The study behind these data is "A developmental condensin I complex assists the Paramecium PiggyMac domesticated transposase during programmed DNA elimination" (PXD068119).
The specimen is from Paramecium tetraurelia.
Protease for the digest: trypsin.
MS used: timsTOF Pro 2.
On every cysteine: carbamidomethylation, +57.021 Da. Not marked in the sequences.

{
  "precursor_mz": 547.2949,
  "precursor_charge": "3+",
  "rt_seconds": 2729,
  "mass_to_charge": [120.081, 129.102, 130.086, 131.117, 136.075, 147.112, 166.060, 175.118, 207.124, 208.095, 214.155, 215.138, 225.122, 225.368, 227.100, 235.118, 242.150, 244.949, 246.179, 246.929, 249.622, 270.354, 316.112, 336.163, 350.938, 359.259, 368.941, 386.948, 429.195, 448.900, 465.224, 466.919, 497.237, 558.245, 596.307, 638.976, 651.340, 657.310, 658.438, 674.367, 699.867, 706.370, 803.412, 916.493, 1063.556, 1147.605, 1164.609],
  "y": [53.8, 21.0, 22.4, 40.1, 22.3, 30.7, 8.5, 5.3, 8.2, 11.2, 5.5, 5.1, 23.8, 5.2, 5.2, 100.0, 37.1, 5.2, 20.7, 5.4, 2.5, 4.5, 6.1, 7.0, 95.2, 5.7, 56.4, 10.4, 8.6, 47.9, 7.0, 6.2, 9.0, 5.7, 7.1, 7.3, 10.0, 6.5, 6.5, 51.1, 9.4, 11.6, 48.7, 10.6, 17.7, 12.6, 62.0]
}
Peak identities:
- imm. F, 120.081
- y1-H2O, 129.102
- y1-NH3, 130.086
- y1, 147.112
- int. PH-CO, 207.124
- a2, 214.155
- b2-NH3, 225.122
- int. PH, 235.118
- b2, 242.150
- y2, 246.179
- int. EGE, 316.112
- int. PHT, 336.163
- y3, 359.259
- int. IEGE, 429.195
- y11++, 651.340
- y6, 674.367
- y12++, 699.867
- b6-H2O, 706.370
- y7, 803.412
- y8, 916.493
- y9, 1063.556
- y10-NH3, 1147.605
- y10, 1164.609
Interpretation: IQPHTFIEGEEIVK, confident
Modified residues: none | Calculated monoisotopic mass: 1638.8617 Da | Mass error: +0.7 ppm | Bonds covered: 10 of 13 | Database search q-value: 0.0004 | Source protein: PiggyBac transposable element-derived protein domain-containing protein (GSPATT00016627001, A0DFJ7) | Residues: 698-711 | Neutral mass: 1638.863 Da | Order taken from the database: I1-Q2, G9-E11